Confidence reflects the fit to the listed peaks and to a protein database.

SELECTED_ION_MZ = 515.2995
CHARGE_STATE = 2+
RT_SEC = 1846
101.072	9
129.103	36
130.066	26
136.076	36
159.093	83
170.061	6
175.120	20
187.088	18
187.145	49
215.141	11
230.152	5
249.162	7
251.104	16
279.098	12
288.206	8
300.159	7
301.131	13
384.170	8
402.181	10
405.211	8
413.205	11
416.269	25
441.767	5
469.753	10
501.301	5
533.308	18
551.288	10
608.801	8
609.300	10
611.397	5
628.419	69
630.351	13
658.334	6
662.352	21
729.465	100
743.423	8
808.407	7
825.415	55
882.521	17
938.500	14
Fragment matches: 175.120 = y1 +R, 288.206 = y2 +L, 416.269 = y3 +Q, 628.419 = y5 +LV, 729.465 = y6 +T, 301.131 = b3 +GGW, 402.181 = b4 +T, 611.397 = y5-NH3, 384.170 = b4-H2O, 101.072 = imm. Q, 159.093 = imm. W
Suggested sequence: GGWTLVQLR [secure]
Mods: none | Formula: C47H76N14O12 | Calculated mass: 1028.5767 Da | Precursor mass error: +7.5 ppm | Explained intensity: 43% | From protein: Uncharacterized protein (C3Y92_02085, A0A4P6HH62) | Measured neutral mass: 1028.584 Da | Residues whose order the peaks leave open: G1-W3, L5-V6
Likely interfering peptide: TLTKADIVDYIYEKTER, charge 4, m/z 515.28; its peaks: 215.141 = b2, 405.211 = y3, 533.308 = y4, 630.351 = b6, 662.352 = y5, 825.415 = y6, 938.500 = y7

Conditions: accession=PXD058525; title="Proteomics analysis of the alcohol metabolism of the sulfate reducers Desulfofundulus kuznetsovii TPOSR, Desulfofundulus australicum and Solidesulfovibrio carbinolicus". The sample: material: cells; genotype: wild type; treatment: electron donor: ethanol; dose: 20 mM; medium: sulfate basal medium with cobalt and vitamin B12; time: mid-exponential phase. The sample was digested using trypsin. The measurements used Orbitrap Exploris 480 as the mass spectrometer and HCD for fragmentation.